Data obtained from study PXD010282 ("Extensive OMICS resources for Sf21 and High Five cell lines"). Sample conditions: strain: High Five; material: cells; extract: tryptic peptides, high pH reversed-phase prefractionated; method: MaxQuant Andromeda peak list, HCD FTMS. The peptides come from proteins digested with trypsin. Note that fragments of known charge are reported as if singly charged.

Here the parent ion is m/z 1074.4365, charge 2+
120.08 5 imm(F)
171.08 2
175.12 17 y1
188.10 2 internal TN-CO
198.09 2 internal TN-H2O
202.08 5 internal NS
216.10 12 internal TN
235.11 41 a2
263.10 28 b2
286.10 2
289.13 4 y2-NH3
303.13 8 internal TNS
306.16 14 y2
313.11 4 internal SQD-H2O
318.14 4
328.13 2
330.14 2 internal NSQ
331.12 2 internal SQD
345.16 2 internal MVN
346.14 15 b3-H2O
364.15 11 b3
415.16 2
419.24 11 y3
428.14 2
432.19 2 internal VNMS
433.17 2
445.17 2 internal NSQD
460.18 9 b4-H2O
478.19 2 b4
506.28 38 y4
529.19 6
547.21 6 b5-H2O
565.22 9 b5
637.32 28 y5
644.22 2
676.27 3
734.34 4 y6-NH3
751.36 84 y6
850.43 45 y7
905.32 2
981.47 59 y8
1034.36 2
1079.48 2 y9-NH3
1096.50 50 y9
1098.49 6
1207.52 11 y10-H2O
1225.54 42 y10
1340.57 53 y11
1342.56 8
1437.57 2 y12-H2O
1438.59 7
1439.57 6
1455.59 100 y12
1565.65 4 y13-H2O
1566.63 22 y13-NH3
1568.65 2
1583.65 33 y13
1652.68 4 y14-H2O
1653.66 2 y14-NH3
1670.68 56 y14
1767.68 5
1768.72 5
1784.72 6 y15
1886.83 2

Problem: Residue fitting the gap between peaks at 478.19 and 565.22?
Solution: The gap is 87.03, which matches serine (S), residue mass 87.03.

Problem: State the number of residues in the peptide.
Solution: 18 residues long.

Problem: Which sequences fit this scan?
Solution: {"DFTNSQDDEDMVNMSLMR": "almost certain"}